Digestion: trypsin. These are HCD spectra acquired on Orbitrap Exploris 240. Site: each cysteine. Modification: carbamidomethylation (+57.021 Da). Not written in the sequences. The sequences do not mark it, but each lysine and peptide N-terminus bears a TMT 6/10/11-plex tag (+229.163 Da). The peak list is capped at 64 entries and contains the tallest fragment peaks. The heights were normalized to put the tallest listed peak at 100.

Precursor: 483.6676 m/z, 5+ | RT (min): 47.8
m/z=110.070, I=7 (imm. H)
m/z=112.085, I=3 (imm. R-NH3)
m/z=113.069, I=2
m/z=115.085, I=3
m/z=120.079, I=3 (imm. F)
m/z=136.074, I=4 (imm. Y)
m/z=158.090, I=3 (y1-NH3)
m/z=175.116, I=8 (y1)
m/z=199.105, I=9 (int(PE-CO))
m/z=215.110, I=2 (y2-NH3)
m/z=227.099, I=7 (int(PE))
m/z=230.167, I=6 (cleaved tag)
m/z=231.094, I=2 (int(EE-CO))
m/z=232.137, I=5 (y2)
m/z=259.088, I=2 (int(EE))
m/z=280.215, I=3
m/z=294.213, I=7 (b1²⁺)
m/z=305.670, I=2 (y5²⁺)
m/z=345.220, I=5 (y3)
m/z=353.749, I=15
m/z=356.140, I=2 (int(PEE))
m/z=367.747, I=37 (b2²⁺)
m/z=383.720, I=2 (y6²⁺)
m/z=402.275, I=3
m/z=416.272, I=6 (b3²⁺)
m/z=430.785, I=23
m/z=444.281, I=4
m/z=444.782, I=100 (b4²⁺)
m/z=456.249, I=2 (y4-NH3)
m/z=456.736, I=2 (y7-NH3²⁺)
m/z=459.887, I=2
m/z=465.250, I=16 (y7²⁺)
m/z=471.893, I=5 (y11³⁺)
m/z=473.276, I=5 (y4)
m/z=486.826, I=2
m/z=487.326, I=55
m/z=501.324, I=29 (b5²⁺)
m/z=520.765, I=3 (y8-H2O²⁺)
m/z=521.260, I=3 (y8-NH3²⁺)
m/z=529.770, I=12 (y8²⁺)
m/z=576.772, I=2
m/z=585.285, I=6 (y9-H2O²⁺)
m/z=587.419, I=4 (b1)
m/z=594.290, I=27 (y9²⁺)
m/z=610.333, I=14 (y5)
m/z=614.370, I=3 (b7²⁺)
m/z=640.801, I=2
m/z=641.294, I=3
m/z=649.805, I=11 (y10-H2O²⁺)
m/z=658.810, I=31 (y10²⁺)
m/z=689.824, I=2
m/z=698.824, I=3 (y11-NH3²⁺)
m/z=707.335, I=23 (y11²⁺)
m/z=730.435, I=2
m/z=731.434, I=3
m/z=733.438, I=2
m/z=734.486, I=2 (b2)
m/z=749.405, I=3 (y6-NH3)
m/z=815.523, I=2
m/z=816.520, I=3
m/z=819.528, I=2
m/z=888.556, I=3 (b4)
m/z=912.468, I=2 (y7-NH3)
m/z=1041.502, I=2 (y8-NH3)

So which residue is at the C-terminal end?
Arginine, symbol R.

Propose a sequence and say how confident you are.
* KFPGLPEEEYRHQLGR 0.99

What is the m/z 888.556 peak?
That's b4 at m/z 888.556, in other words the first 4 residues (KFPG), charge 1+.

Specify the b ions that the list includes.
b1, b2, b3, b4, b5 and b7.

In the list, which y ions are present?
y1, y2, y3, y4, y5, y6, y7, y8, y9, y10 and y11.

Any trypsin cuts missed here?
2: after K1 and R11.